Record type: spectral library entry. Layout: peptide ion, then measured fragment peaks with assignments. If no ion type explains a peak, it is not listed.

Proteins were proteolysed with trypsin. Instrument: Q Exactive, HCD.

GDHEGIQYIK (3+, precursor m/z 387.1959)
[84.04, 22] "imm. E-H2O"
[84.08, 18] "imm. K-NH3"
[86.10, 100] "imm. L/I"
[101.07, 9] "imm. Q"
[102.06, 7] "imm. E"
[110.07, 14] "imm. H"
[129.10, 19] "y1-H2O"
[130.09, 19] "y1-NH3"
[136.08, 13] "imm. Y"
[147.11, 31] "y1"
[260.20, 9] "y2"
[423.26, 7] "y3"
[439.16, 5] "b4"
[496.18, 16] "b5"
[534.30, 15] "y4-NH3"
[551.32, 7] "y4"
[609.27, 5] "b6"
Certainty: secure

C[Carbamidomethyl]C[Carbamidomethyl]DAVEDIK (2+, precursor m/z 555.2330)
[84.08, 34] "imm. K-NH3"
[86.10, 56] "imm. L/I"
[129.10, 60] "y1-H2O"
[130.09, 36] "y1-NH3"
[133.04, 67] "a1"
[147.11, 99] "y1"
[260.20, 100] "y2"
[293.07, 10] "a2"
[321.07, 27] "b2"
[344.15, 25] "int. VED"
[347.10, 13] "int. C[Carbamidomethyl]DA"
[375.22, 22] "y3"
[436.09, 33] "b3"
[504.26, 49] "y4"
[507.13, 38] "b4"
[603.33, 18] "y5"
[606.20, 12] "b5"
[674.37, 36] "y6"
[789.40, 61] "y7"
[850.27, 15] "b7"
Certainty: secure

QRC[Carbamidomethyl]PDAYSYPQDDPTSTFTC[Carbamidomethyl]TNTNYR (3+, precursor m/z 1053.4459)
[226.12, 24] "int. PQ"
[268.13, 7] "y4-H2O++"
[285.17, 7] "b2"
[338.18, 12] "y2"
[341.15, 31] "int. PQD"
[359.12, 7] "int. QDD"
[445.20, 7] "b3"
[452.23, 12] "y3"
[456.17, 100] "int. PQDD"
[480.71, 5] "b8-H2O++"
[553.28, 14] "y4"
[654.27, 10] "int. PQDDPT"
[657.28, 30] "b5"
[667.32, 19] "y5"
[711.29, 5] "b6-NH3"
[728.32, 18] "b6"
[768.37, 32] "y6"
[781.85, 10] "y13++"
[782.35, 12] "y13++ isotope"
[863.38, 6] "a7"
[874.36, 10] "b7-NH3"
[891.38, 24] "b7"
[928.40, 46] "y7"
[950.42, 7] "a8"
[960.40, 25] "b8-H2O"
[978.41, 32] "b8"
[1000.44, 5] "y17-H2O++"
[1009.44, 21] "y17++"
[1012.42, 5] "y8-NH3"
[1029.45, 79] "y8"
[1113.48, 60] "a9"
[1123.47, 16] "b9-H2O"
[1124.46, 34] "b9-NH3"
[1141.48, 97] "b9"
[1176.51, 53] "y9"
[1277.56, 38] "y10"
[1364.59, 32] "y11"
[1465.63, 16] "y12"
[1481.62, 6] "b12"
[1482.63, 10] "b12 isotope"
[1545.68, 9] "y13-NH3"
[1562.70, 60] "y13"
[1579.63, 15] "b13-NH3"
[1596.64, 29] "b13"
[1677.72, 10] "y14"
[1792.77, 9] "y15"
Certainty: secure